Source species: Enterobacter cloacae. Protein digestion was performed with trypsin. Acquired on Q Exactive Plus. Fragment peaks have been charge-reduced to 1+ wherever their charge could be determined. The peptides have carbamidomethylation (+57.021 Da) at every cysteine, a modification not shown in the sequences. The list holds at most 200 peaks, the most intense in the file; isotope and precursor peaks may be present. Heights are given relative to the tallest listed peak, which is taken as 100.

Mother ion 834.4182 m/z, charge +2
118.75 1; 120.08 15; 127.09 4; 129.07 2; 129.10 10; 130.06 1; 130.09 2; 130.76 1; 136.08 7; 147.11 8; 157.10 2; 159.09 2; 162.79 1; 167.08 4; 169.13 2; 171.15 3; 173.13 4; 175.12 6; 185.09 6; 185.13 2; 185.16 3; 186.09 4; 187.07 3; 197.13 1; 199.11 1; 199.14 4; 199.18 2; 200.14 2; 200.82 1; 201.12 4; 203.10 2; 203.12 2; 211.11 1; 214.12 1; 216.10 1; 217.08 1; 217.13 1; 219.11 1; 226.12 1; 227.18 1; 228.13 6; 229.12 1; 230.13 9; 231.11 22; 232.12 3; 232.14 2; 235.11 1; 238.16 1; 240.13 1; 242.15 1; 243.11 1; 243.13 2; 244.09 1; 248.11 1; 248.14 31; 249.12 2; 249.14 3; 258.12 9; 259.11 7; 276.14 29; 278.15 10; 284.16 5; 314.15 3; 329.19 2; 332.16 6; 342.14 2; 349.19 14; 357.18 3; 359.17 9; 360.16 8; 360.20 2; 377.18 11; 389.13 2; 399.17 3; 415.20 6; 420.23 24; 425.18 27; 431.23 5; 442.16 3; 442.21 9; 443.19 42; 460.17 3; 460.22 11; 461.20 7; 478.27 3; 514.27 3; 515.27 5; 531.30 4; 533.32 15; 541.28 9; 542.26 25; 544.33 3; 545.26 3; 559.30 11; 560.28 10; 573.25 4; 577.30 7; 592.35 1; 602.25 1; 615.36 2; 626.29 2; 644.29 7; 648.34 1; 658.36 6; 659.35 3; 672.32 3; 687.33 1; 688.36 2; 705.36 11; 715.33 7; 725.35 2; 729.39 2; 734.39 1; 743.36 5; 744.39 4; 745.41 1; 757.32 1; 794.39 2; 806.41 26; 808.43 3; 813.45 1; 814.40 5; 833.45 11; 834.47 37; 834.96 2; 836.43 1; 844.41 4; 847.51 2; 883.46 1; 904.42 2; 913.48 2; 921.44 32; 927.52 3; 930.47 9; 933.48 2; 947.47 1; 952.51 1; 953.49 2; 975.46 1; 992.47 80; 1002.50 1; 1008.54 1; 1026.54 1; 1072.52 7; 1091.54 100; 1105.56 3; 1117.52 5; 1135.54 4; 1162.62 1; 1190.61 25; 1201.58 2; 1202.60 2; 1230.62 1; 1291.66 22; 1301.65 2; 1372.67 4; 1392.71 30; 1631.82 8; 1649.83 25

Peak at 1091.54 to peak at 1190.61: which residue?
A gap of 99.07 fits valine (V), residue mass 99.07.

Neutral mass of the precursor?
Neutral mass = 2 × (m/z − 1.00728) = 1666.822 Da.

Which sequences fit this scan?
QFTTVVADTGDIAAMK
Est. probability: 0.99

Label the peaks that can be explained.
120.08	Imm-F
129.10	y1-H2O
130.09	y1-NH3
147.11	y1
171.15	int. VV-CO
173.13	int. TV-CO
185.09	int. TT-H2O
185.13	int. IA
187.07	int. AD
199.14	int. VV
201.12	int. TV
203.10	int. TT
217.08	int. DT
229.12	int. DI
231.11	int. FT-H2O
232.12	int. FT-H2O isotope
248.14	a2
249.12	int. FT
249.14	a2 isotope
258.12	b2-H2O
259.11	b2-NH3
276.14	b2
278.15	y2
332.16	y3-NH3
349.19	y3
357.18	int. GDIA
359.17	b3-H2O
360.16	b3-NH3
377.18	b3
389.13	int. DTGD
420.23	y4
460.22	b4-H2O
461.20	b4-NH3
533.32	y5
577.30	b5
648.34	y6
658.36	b6-H2O
705.36	y7
729.39	b7-H2O
806.41	y8
921.44	y9
992.47	y10
1091.54	y11
1117.52	b11-H2O
1135.54	b11
1190.61	y12
1291.66	y13
1301.65	b13-H2O
1372.67	b14-H2O
1392.71	y14

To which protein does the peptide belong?
Transaldolase (tal, A0A427KMA2), residues 10 to 25; the same sequence is also encoded elsewhere (other genes: 2).

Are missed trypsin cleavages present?
It has none.